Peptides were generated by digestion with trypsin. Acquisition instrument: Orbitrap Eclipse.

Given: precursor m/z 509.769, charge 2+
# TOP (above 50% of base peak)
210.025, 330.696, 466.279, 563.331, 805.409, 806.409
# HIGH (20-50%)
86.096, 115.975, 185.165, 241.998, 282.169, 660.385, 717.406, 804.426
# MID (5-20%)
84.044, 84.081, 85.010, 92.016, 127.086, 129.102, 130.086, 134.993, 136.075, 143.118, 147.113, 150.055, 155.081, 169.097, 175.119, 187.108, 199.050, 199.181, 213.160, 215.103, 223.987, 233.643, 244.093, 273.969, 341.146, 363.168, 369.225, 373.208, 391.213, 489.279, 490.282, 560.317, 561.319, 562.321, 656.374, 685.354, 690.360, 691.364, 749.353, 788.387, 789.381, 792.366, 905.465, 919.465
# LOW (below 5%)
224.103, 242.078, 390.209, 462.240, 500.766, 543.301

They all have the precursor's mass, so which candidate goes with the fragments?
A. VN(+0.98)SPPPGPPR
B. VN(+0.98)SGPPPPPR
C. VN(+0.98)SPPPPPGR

The peptide is VN(+0.98)SGPPPPPR (B). b and y ions with a match: 6 for A, 10 for B and 5 for C.

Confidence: 0.99
Fragment assignments: 563.331 y5+, 330.696 y6++, 466.279 y4+, 660.385 y6+, 717.406 y7+, 282.169 y5++, 215.103 b2+, 919.465 y9+, 369.225 y3+, 175.119 y1+, 187.108 a2+, 341.146 b4-H2O+, 500.766 precursor-H2O++